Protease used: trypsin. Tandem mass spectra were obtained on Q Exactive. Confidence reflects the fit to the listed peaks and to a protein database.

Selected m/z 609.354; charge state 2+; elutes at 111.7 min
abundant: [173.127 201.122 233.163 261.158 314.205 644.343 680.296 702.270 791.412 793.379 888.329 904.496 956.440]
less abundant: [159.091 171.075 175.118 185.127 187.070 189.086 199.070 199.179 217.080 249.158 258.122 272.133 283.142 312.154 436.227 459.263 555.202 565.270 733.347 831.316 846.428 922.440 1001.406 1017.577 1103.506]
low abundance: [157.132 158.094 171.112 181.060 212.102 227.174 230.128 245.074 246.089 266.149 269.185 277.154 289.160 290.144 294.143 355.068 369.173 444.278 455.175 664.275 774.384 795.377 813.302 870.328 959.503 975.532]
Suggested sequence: SLIIFGQGLNR, probability 0.99
Mods: none; Molecular formula: C55H92N16O15; Calculated monoisotopic mass: 1216.6928 Da; Bonds covered: 7 of 10; Order not fixed by the main ion series: S1-L2, G6-Q7, G8-L9
Fragment ions: 175.118: y1 +R | 289.160: y2 +N | 459.263: y4 +GL | 644.343: y6 +GQ | 791.412: y7 +F | 904.496: y8 +I | 1017.577: y9 +I | 201.122: b2 +SL | 314.205: b3 +I | 158.094: y1-NH3 | 272.133: y2-NH3 | 774.384: y7-NH3 | 173.127: a2